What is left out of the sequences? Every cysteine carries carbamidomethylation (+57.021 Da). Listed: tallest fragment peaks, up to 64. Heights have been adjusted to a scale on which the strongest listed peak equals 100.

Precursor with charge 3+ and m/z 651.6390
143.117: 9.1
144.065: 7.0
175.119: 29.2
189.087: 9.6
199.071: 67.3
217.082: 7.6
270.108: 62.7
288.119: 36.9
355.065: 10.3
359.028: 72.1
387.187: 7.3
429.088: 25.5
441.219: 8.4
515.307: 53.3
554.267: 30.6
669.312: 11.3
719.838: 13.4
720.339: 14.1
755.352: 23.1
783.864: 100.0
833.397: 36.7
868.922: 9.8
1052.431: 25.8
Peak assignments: 175.119 = y1, 189.087 = a2, 199.071 = b2-H2O, 217.082 = b2, 270.108 = b3-H2O, 288.119 = b3, 387.187 = b4, 441.219 = y8++, 515.307 = y4, 554.267 = y10++, 669.312 = y12++, 719.838 = y13++, 720.339 = y13++ 13C, 755.352 = y14++, 783.864 = y15++, 833.397 = y16++, 868.922 = y17++
Top candidate: DTAVGATTEPEHGGDPSRR
Assignment confidence: 99%
Alternatives: -
Modifications: none; Monoisotopic mass: 1951.8984 Da; Error: -1.6 ppm; Cleavages seen: 10 of 18; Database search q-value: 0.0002; Protein: Ubiquinol-cytochrome c reductase iron-sulfur subunit (CCNA_00505, A0A0H3C5K1); Species: Caulobacter vibrioides; Precursor neutral mass: 1951.895 Da; Peptide ends: one end was not made by the enzyme

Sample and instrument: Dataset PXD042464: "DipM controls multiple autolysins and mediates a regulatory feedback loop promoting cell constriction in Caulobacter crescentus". The specimen is from Caulobacter vibrioides. Sample details: strain: NA1000 derivative; material: cells; extract: anti-FLAG co-immunoprecipitation after formaldehyde crosslinking. The proteins underwent trypsin digestion. Note that the data were acquired on Q Exactive Plus with HCD fragmentation.